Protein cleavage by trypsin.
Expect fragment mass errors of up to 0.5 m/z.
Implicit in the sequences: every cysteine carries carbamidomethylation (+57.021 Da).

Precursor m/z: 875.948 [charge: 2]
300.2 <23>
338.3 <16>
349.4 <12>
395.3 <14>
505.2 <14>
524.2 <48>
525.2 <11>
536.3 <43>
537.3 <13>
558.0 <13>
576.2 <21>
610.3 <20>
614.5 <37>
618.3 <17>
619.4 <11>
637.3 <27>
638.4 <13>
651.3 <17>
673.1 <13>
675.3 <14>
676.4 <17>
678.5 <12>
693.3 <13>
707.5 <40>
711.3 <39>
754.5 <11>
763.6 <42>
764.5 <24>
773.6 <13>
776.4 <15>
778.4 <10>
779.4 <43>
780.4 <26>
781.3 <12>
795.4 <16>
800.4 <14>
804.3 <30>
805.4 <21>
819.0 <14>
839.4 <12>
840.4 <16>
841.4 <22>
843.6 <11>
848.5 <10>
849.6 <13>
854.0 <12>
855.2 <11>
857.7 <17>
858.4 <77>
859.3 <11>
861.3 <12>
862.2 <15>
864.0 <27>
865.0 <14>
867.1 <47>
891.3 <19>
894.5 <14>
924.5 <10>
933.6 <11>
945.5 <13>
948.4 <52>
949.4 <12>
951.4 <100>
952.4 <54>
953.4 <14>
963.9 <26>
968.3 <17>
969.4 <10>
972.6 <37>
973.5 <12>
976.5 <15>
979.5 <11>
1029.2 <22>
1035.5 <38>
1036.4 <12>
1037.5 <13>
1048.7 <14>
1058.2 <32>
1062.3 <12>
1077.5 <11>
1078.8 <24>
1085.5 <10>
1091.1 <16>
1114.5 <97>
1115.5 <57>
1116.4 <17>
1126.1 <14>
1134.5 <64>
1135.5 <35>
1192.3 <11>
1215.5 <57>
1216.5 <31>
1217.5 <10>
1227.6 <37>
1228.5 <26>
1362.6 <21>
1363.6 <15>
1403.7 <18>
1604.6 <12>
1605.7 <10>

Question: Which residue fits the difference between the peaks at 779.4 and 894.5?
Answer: Here the gap is 115.1, a match for aspartate (D) with its residue mass of 115.0.

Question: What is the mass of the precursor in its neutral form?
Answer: It is 1749.881 Da, since (m/z − 1.00728) × 2 gives that value.

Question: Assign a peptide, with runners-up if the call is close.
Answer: [Gln->pyro-Glu]-QLLGELYGDKDFLEK, very strong

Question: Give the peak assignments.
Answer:
951.4: y8
1114.5: y9
1215.5: b11
1115.5: y9 M+1
952.4: y8 M+1
524.2: b5
867.1: parent-H2O(2+)
779.4: y6
536.3: y4
707.5: y12(2+)
614.5: y10(2+)
1227.6: y10
1216.5: b11 M+1
637.3: b6
780.4: y6 M+1
1228.5: y10 M+1
1362.6: b12
651.3: y5
338.3: b3
840.4: b8-NH3
1363.6: b12 M+1
894.5: y7
395.3: b4
800.4: b7
638.4: b6 M+1
537.3: y4 M+1
558.0: y9(2+)
839.4: b8-H2O
1604.6: b14
525.2: b5 M+1
1605.7: b14 M+1

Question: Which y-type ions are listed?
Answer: y4, y5, y6, y7, y8, y9, y10 and y12.